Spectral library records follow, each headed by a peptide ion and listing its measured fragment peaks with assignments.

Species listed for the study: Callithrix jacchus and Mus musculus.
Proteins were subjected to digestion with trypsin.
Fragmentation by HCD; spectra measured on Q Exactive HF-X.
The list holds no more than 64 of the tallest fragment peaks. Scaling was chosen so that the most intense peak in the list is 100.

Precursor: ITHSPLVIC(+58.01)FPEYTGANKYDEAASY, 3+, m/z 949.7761
1. (1559.774 11)
2. (1558.751 9) (b13)
3. (1410.626 14)
4. (1395.696 16) (b12)
5. (1393.661 10)
6. (1339.592 16)
7. (1322.224 12)
8. (1290.595 14) (y12 isotope)
9. (1289.588 10) (y12)
10. (1286.651 12)
11. (1268.564 13)
12. (1254.585 9) (b22²⁺)
13. (1196.567 10)
14. (1188.539 11) (y11)
15. (1169.603 58) (b10)
16. (1152.609 12)
17. (1141.606 11) (a10)
18. (1139.519 8)
19. (1060.473 9) (y9)
20. (1058.545 14)
21. (1047.552 11)
22. (1039.518 9)
23. (1024.521 9)
24. (1022.528 48) (b9)
25. (1021.479 12)
26. (959.493 15)
27. (932.468 12)
28. (931.502 9)
29. (930.539 10)
30. (922.417 16)
31. (920.419 9)
32. (911.463 56)
33. (909.451 9)
34. (879.396 12)
35. (861.530 37) (b8)
36. (849.381 10)
37. (846.394 16)
38. (819.894 11)
39. (814.410 9)
40. (749.452 15)
41. (748.437 41) (b7)
42. (730.435 16) (b7-H2O)
43. (721.321 12)
44. (706.363 11)
45. (678.315 11)
46. (660.325 10)
47. (649.372 12) (b6)
48. (545.298 29)
49. (439.229 38) (b4)
50. (390.169 12) (int. PEY)
51. (354.144 8)
52. (352.200 12) (b3)
53. (340.152 9) (y3)
54. (322.144 9) (y3-H2O)
55. (304.198 24)
56. (269.113 100) (y2)
57. (251.102 13) (y2-H2O)
58. (228.135 10)
59. (227.102 30) (int. PE)
60. (225.100 11) (int. HS)
61. (223.108 23)
62. (215.139 13) (b2)
63. (204.086 18)
64. (199.108 14) (int. PE-CO)
Confidence in the match: 0.99

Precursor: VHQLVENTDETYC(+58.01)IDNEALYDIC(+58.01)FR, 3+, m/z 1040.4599
1. (1703.747 6) (b14)
2. (1690.709 13) (y13)
3. (1646.718 21)
4. (1590.677 11) (b13)
5. (1529.684 11) (y12)
6. (1499.650 65)
7. (1480.719 7)
8. (1429.653 12) (b12)
9. (1416.608 39) (y11)
10. (1411.650 8) (b12-H2O)
11. (1400.578 7)
12. (1399.593 11) (b23²⁺)
13. (1393.683 14)
14. (1368.607 75)
15. (1301.578 20) (y10)
16. (1269.539 100)
17. (1266.596 17) (b11)
18. (1252.516 6)
19. (1248.586 17) (b11-H2O)
20. (1187.537 16) (y9)
21. (1165.548 17) (b10)
22. (1154.513 32)
23. (1058.495 64) (y8)
24. (1036.503 11) (b9)
25. (1031.438 6) (b17²⁺)
26. (987.459 50) (y7)
27. (921.472 7) (b8)
28. (911.427 32)
29. (874.375 78) (y6)
30. (840.391 19)
31. (820.431 9) (b7)
32. (727.307 42)
33. (713.216 13)
34. (711.312 45) (y5)
35. (706.396 13)
36. (695.210 7)
37. (637.227 6)
38. (620.202 7)
39. (596.285 38) (y4)
40. (582.183 20)
41. (577.345 21) (b5)
42. (564.254 18)
43. (564.173 6)
44. (554.191 11)
45. (537.163 6)
46. (483.201 32) (y3)
47. (478.275 17) (b4)
48. (449.217 21)
49. (435.116 15)
50. (430.154 6) (int. DNEA)
51. (417.107 6)
52. (380.126 12)
53. (365.192 14) (b3)
54. (364.080 17)
55. (359.118 6) (int. DNE)
56. (343.124 22)
57. (336.132 14)
58. (322.187 9) (y2)
59. (315.129 7) (int. NEA)
60. (272.086 10)
61. (247.110 9)
62. (244.092 7) (int. EN)
63. (237.135 15) (b2)
64. (233.058 9)
Confidence in the match: 0.99

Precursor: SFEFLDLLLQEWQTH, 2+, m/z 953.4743
1. (1282.638 31) (y10)
2. (1254.642 19)
3. (1167.614 19) (y9)
4. (1155.618 35)
5. (1054.526 33) (y8)
6. (1046.523 16)
7. (994.472 12)
8. (965.506 14) (b8)
9. (941.445 69) (y7)
10. (906.415 14)
11. (859.438 18)
12. (852.413 16) (b7)
13. (834.390 13)
14. (828.357 26) (y6)
15. (811.338 35) (y6-NH3)
16. (810.347 18) (y6-H2O)
17. (739.328 18) (b6)
18. (721.316 23) (b6-H2O)
19. (700.301 35) (y5)
20. (682.293 14) (y5-H2O)
21. (624.301 14) (b5)
22. (606.285 14) (b5-H2O)
23. (571.258 47) (y4)
24. (511.215 22) (b4)
25. (509.233 23)
26. (493.206 12) (b4-H2O)
27. (483.223 13) (a4)
28. (459.221 13)
29. (424.186 13) (int. FEF)
30. (385.182 23) (y3)
31. (376.187 25) (int. FLD)
32. (372.189 13)
33. (371.191 13) (int. LQE)
34. (368.154 25) (y3-NH3)
35. (367.171 18) (y3-H2O)
36. (364.150 78) (b3)
37. (355.195 16)
38. (346.136 14) (b3-H2O)
39. (342.202 21) (int. LDL)
40. (304.188 21)
41. (298.174 14)
42. (292.129 13)
43. (277.118 43) (int. FE)
44. (261.158 15) (int. FL)
45. (257.124 50) (y2)
46. (249.124 17) (int. FE-CO)
47. (244.164 20)
48. (242.149 21) (int. LQ)
49. (239.114 15) (y2-H2O)
50. (235.107 96) (b2)
51. (233.165 15) (int. FL-CO)
52. (229.117 18) (int. LD)
53. (227.175 12) (int. LL)
54. (216.098 12)
55. (211.143 12)
56. (207.112 100) (a2)
57. (201.123 18) (int. LD-CO)
58. (183.149 13)
59. (175.119 19)
60. (175.087 29)
61. (159.091 20) (Imm-W)
62. (156.076 47) (y1)
63. (147.112 17)
64. (136.076 48)
Confidence in the match: 0.99